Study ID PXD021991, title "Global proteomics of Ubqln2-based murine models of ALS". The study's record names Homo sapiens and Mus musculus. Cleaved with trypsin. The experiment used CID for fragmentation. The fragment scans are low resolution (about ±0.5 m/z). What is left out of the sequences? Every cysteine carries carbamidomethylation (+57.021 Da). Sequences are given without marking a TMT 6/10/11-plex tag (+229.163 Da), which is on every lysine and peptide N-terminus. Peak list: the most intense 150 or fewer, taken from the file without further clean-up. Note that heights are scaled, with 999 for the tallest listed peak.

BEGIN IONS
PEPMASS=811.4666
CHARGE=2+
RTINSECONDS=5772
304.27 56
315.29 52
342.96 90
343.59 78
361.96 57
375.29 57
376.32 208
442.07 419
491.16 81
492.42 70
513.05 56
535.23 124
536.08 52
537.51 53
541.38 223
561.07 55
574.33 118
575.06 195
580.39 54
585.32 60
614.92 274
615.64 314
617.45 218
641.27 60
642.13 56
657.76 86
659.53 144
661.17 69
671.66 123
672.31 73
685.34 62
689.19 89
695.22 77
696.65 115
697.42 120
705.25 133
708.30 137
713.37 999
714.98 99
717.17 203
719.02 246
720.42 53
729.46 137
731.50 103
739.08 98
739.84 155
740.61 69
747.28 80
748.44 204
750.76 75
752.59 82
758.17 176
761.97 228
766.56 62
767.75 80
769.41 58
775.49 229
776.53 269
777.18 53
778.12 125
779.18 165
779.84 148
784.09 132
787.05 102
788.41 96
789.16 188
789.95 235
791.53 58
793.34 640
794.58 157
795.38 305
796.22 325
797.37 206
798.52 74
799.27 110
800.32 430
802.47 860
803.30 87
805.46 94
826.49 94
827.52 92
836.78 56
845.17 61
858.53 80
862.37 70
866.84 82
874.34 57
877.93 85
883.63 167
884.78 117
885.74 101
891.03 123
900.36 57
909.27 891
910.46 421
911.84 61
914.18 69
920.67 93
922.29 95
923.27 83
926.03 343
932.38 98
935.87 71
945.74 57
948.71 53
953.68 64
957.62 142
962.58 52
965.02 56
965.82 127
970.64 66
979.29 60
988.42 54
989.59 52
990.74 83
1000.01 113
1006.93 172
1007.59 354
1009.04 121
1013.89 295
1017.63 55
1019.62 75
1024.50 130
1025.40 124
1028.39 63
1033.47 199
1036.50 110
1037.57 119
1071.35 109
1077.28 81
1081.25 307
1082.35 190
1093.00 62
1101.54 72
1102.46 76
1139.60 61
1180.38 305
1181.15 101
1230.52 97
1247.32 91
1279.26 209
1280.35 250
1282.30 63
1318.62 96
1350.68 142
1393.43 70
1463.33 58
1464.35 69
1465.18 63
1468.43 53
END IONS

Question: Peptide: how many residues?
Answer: Residue count: 14.

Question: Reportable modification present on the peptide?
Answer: No, nothing to report.

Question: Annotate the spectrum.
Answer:
  342.96 b1
  442.07 b2
  541.38 b3 or y11^2
  685.34 a5
  695.22 b5-H2O
  713.37 b5
  739.08 y7
  796.22 y8
  797.37 y8 M+1
  802.47 precursor-H2O^2
  826.49 b6
  909.27 y9
  910.46 y9 M+1
  1024.50 y10
  1037.57 b9
  1081.25 y11
  1082.35 y11 M+1
  1180.38 y12
  1350.68 b12

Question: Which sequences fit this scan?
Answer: LVVGDLGPGGQQPR (prob. 0.99)

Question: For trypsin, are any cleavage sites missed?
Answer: There are none.